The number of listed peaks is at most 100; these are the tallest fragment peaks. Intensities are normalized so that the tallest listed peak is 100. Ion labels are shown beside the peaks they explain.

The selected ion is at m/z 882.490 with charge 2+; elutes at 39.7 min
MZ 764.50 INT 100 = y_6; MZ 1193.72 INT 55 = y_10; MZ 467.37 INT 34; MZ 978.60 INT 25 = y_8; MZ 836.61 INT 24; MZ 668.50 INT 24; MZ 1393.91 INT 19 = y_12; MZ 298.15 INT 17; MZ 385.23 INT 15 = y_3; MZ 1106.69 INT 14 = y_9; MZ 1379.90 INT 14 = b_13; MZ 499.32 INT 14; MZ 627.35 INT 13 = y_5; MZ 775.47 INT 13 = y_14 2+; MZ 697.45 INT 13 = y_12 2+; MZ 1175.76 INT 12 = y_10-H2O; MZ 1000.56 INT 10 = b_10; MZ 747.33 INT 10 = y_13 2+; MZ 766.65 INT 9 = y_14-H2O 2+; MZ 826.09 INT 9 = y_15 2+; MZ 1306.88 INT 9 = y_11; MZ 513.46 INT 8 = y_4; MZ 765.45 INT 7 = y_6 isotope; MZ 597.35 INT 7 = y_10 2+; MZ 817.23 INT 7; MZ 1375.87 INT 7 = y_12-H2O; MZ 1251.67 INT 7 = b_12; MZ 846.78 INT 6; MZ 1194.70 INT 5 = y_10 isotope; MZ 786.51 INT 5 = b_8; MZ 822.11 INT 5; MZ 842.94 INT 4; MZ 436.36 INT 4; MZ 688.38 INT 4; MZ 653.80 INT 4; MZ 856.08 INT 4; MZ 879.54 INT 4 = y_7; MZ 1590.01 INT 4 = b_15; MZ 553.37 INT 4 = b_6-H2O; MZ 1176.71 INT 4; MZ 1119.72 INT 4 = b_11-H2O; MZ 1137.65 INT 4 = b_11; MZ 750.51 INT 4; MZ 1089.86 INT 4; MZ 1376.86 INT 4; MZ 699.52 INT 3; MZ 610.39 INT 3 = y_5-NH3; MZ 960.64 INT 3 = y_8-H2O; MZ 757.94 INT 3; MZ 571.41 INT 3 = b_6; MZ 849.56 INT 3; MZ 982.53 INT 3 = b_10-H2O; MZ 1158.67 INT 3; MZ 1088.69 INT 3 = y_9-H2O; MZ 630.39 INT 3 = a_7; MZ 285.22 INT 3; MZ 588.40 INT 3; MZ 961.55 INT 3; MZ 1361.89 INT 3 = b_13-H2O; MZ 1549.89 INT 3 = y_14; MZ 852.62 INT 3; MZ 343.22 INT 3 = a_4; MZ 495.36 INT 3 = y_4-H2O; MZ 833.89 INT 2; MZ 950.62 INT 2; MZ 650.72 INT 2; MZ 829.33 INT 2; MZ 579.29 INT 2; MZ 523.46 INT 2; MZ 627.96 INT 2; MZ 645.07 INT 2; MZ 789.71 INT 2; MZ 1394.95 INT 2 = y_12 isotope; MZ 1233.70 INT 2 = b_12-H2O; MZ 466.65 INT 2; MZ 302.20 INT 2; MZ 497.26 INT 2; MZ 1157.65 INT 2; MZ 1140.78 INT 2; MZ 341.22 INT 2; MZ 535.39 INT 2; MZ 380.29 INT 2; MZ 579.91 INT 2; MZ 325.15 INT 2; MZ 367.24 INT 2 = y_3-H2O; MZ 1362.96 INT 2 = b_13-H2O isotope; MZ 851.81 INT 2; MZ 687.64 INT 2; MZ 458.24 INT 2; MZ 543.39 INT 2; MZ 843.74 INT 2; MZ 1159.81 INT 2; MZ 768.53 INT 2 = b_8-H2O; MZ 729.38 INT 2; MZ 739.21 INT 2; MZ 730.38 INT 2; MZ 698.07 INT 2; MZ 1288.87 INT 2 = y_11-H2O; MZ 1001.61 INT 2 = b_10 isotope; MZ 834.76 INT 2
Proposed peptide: LTGVSISQVN[Deamidated]HNKPLR, probability 0.95
Mods: deamidation on N10
Molecular formula: C76H130N24O24
Calculated monoisotopic mass: 1762.9690 Da
Explained intensity: 64%
Cleavages seen: 14 of 15
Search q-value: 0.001
Neutral mass: 1762.965 Da

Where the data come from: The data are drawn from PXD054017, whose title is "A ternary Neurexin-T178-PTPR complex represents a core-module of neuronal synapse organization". The study covers Mus musculus and Rattus norvegicus. Recorded for this sample: material: brain membrane fraction; treatment: affinity purification with anti-TAFA2; method: Orbitrap Elite, CID top10. Proteolysis: trypsin. Fragmentation technique: CID. The fragment scans are low resolution (about ±0.5 m/z).